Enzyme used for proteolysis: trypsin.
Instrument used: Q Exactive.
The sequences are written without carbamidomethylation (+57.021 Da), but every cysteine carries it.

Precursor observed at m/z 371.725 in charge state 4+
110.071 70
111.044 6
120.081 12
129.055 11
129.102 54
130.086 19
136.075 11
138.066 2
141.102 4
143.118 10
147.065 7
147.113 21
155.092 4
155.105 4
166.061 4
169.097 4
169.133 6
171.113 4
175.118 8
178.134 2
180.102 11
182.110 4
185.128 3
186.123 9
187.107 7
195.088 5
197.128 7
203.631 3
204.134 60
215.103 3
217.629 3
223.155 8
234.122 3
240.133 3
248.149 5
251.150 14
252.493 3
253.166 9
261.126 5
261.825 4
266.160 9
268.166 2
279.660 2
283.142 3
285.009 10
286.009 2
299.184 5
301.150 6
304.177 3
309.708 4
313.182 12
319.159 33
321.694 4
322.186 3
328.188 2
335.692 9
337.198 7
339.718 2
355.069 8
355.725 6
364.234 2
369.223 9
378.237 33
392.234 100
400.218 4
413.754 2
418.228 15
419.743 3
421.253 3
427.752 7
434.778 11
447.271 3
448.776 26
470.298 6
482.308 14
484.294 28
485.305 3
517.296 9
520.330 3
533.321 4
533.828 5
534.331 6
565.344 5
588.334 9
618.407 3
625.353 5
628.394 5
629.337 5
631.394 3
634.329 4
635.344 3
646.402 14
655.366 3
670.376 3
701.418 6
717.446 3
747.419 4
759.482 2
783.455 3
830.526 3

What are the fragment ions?
110.071 = imm. H, 129.102 = y1-H2O, 130.086 = y1-NH3, 141.102 = int(AP-CO), 143.118 = int(AV-CO), 147.113 = y1, 169.097 = int(AP), 169.133 = int(PV-CO), 171.113 = int(AV), 185.128 = int(IA), 186.123 = y2-H2O, 187.107 = y2-NH3, 197.128 = int(PV), 204.134 = y2, 215.103 = int(VD), 217.629 = b4 2+, 223.155 = int(IH-CO), 248.149 = b2-H2O, 251.150 = int(IH), 261.825 = b7 3+, 266.160 = b2, 268.166 = int(APV), 301.150 = y3-H2O, 319.159 = y3, 322.186 = int(HIA), 337.198 = b3, 364.234 = int(IHI), 392.234 = b7 2+, 400.218 = y4-H2O, 418.228 = y4, 419.743 = y8 2+, 421.253 = int(HIAV), 447.271 = int(PVIH), 448.776 = b8 2+, 484.294 = b9 2+, 517.296 = y5, 533.321 = b5, 533.828 = b10 2+, 534.331 = b10 2+ isotope, 565.344 = y11-H2O 2+, 588.334 = y6, 618.407 = a6, 628.394 = b6-H2O, 631.394 = int(PVIHIA), 646.402 = b6, 701.418 = y7, 783.455 = b7

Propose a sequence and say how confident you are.
HKAPVIHIAVVDGK
Confidence in the match: 0.99
Runners-up: none found